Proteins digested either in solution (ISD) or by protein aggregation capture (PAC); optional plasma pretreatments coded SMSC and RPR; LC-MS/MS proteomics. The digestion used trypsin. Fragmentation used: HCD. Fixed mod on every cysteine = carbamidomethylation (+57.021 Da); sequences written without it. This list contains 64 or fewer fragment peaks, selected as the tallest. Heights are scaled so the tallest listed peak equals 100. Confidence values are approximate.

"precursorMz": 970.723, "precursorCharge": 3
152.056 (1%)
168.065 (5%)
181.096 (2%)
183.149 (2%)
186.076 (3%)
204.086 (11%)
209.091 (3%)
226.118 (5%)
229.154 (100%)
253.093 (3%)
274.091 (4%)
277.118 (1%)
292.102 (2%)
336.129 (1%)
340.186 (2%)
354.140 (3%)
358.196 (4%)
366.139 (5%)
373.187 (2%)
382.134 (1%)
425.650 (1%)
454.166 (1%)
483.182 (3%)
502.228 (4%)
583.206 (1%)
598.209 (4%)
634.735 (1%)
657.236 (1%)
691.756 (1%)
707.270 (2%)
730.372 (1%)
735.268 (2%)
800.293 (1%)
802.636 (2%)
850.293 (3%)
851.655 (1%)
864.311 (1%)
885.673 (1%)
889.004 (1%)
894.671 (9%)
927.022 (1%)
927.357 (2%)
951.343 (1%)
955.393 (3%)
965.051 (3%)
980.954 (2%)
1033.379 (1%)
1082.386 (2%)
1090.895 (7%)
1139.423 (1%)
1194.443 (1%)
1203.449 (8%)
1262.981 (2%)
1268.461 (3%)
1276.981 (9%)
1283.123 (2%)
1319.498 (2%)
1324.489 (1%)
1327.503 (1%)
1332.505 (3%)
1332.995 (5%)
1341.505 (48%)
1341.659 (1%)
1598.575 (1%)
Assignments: PQ internal (226.118); y2 (229.154); DH internal (253.093); FE internal (277.118); b3-H2O (336.129); y3-H2O (340.186); b3 (354.140); y3 (358.196); PQF internal (373.187); HED internal (382.134); b7^2+ (425.650); SNHD internal (454.166); b4 (483.182); PQFE internal (502.228); b5 (598.209); b11^2+ (634.735); b12^2+ (691.756); a6 (707.270); y6 (730.372); b6 (735.268); b7 (850.293); b15^2+ (864.311); b8 (951.343); p-NH3^3+ (965.051); b18^2+ (1033.379); b19-NH3^2+ (1082.386); b19^2+ (1090.895); b10 (1139.423); b21-H2O^2+ (1194.443); b21^2+ (1203.449); b11 (1268.461); b22^2+ (1276.981); b23-H2O^2+ (1332.505); b23-NH3^2+ (1332.995); b23^2+ (1341.505); b14 (1598.575)
Candidates:
1) DTHEDHDTSTENTDESNHDPQFEPI [firm, 99%]
Chemical formula: C118H168N34O53
Calculated mass: 2909.1496 Da
Matched intensity: 76%
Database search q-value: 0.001
Residues whose order the peaks leave open: D1-H3, S9-T10, T13-D14, S16-H18, P20-Q21, P24-I25